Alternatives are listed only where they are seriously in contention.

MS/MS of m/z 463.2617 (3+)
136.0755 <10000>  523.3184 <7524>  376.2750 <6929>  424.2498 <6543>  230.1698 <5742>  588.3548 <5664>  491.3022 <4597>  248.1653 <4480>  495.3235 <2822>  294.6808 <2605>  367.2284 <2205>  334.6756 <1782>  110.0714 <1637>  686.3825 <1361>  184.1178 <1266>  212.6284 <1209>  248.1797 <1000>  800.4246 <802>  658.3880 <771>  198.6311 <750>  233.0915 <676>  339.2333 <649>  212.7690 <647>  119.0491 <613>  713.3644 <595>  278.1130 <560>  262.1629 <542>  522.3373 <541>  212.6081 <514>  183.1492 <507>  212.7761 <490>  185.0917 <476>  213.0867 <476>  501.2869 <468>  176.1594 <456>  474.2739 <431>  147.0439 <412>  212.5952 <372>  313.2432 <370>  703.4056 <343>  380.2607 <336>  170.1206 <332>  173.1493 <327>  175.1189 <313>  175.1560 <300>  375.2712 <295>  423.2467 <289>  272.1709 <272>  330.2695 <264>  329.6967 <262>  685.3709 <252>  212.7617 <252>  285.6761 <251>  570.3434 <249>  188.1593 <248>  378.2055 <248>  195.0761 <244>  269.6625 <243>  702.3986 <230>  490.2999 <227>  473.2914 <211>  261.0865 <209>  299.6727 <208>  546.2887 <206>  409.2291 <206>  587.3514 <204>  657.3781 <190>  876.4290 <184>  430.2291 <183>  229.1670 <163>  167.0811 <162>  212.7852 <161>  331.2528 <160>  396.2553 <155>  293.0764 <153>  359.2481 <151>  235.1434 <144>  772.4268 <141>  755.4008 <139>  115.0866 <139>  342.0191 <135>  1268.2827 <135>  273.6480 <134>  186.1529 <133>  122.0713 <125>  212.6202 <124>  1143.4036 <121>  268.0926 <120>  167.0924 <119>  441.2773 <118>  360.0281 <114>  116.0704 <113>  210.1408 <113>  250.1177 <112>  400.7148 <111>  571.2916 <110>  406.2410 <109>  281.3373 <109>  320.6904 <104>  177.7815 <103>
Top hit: [TMT6plex]-HGVYNPDK[TMT6plex] [very strong]
Molecular formula: C57[13C]8H100N14[15N]2O17; Calculated monoisotopic mass: 1386.7661 Da; Share of listed intensity explained: 73%; Protein match: Malate dehydrogenase (MDH2, F6TYW4); Position in protein: 158-165; Protein's organism: Equus caballus; Residues the ladder does not order: none
Fragment assignments:
  110.0714 Imm-H
  136.0755 Imm-Y
  184.1178 b1^2+
  185.0917 internal-PD-28
  212.6284 b2^2+
  213.0867 internal-PD
  230.1698 whole tag
  250.1177 internal-YN-28
  262.1629 b3^2+
  278.1130 internal-YN
  285.6761 y3-18^2+
  294.6808 y3^2+
  339.2333 a1
  359.2481 y1-17
  367.2284 b1
  376.2750 y1
  396.2553 a2
  400.7148 b5^2+
  406.2410 b2-18
  424.2498 b2
  473.2914 y2-18
  474.2739 y2-17
  491.3022 y2
  495.3235 a3
  523.3184 b3
  570.3434 y3-18
  588.3548 y3
  658.3880 a4
  685.3709 y4-17
  686.3825 b4
  702.3986 y4
  772.4268 a5
  800.4246 b5

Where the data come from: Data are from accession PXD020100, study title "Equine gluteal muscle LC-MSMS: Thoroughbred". The biological material was derived from Equus caballus. Sample details: strain: Thoroughbred; material: gluteus medius muscle; mixed groups: 5 RER-susceptible and 5 control horses in one TMT11 multiplex. The sample was digested using trypsin. Measurements were performed with Q Exactive HF as the instrument.